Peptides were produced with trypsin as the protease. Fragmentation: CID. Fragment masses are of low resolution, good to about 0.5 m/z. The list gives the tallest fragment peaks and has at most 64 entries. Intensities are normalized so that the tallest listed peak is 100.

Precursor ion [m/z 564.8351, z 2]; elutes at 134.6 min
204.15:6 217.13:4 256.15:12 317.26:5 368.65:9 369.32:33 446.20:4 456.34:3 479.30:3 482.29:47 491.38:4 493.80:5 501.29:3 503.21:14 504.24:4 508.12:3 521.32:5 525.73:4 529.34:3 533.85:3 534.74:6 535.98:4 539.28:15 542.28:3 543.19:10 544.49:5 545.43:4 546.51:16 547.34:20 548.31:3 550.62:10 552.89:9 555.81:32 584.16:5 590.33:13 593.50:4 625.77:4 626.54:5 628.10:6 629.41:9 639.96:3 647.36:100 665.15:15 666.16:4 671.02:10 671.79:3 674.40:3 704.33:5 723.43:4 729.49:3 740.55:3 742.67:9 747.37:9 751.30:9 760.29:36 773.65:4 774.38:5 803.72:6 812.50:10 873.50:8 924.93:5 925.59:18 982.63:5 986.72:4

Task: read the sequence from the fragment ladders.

The precursor is at m/z 564.8351, its charge is 2+, and its neutral mass is 1127.656 Da.

The y ladder begins at 19.018 (water plus a proton) and is read from the C-terminus:
y2 204.15: +185.13 = a gap (could be A + N, or G + K/Q, in either order)
y3 317.26: +113.11 = L/I
y4 446.20: +128.94 = E
y5 503.21: +57.01 = G
y6 590.33: +87.12 = S
y7 647.36: +57.03 = G
y8 760.29: +112.93 = L/I
y9 873.50: +113.21 = L/I
y10 986.72: +113.22 = L/I
Difference between MH+ and the last y ion: 141.94 = a gap consistent with A + A

b series, reading in from the N-terminus, initial value a proton (1.007):
b2 256.15: +255.14 = a gap (could be R + V, in either order)
b3 369.32: +113.17 = L/I
b4 482.29: +112.97 = L/I
b5 539.28: +56.99 = G
b6 626.54: +87.26 = S
b 812.50: +185.96 = a gap (could be W, or A + D, or E + G, or S + V, in either order)
b 925.59: +113.09 = L/I
b 982.63: +57.04 = G
Mass difference, last b ion to MH+ minus H2O: 128.02 = K/Q

These singly charged ions give only part of the sequence: [141.94 Da]LLLGSGELG(K/Q). Each L may be isoleucine.

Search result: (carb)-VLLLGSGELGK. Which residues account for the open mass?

- (carb)-V: calculated 142.074, observed 141.94
Peptide mass: 1127.655 Da (calculated).

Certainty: 0.90
What each peak is: 204.15 -> y2, 256.15 -> b2, 317.26 -> y3, 369.32 -> b3, 446.20 -> y4, 482.29 -> b4, 503.21 -> y5, 504.24 -> y5 iso1, 521.32 -> b5-H2O, 539.28 -> b5, 555.81 -> prec-H2O++, 590.33 -> y6, 626.54 -> b6, 629.41 -> y7-H2O, 647.36 -> y7, 760.29 -> y8, 812.50 -> b8, 873.50 -> y9, 925.59 -> b9, 982.63 -> b10, 986.72 -> y10